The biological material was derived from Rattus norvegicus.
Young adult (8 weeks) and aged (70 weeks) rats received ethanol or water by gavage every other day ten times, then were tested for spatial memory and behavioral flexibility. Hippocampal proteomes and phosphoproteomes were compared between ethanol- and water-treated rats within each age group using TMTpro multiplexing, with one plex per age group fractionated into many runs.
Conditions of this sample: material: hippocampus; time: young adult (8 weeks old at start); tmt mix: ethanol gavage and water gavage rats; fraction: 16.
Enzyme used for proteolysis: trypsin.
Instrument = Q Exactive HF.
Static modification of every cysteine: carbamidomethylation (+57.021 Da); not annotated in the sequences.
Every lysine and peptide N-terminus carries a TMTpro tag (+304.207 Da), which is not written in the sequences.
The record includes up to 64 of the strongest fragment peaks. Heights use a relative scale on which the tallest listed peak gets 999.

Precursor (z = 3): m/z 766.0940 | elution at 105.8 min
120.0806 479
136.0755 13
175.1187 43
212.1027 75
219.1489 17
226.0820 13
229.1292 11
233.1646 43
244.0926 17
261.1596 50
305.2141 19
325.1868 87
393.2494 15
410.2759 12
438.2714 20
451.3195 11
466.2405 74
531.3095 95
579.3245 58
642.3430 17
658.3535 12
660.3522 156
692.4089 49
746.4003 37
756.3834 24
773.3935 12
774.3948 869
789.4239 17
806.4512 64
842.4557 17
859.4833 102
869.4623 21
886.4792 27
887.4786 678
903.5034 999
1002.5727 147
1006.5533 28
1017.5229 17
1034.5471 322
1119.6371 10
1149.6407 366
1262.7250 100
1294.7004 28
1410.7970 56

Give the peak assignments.
y8	903.5034
b4	774.3948
b5	887.4786
imm. F	120.0806
y10	1149.6407
b6	1034.5471
b3	660.3522
y9	1002.5727
a5	859.4833
y11	1262.7250
b2	531.3095
PNL internal	325.1868
PN internal	212.1027
y4	466.2405
y7	806.4512
y5	579.3245
IF internal	261.1596
y6	692.4089
IF-CO internal	233.1646
y1	175.1187
a4	746.4003
b8	1294.7004
a6	1006.5533
y8-NH3	886.4792
b4-H2O	756.3834
b5-H2O	869.4623
PNLI internal	438.2714
intact tag	305.2141
b3-H2O	642.3430
b6-NH3	1017.5229
y7-NH3	789.4239
EN internal	244.0926
imm. Y	136.0755
EN-H2O internal	226.0820
PNLIGY internal	658.3535
y2-NH3	229.1292

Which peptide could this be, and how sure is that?
1) PEENIFLFVPNLIGYAR (near certain)

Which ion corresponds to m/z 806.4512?
The ion at m/z 806.4512 is y7, corresponding to the last 7 residues (NLIGYAR), charge 1+.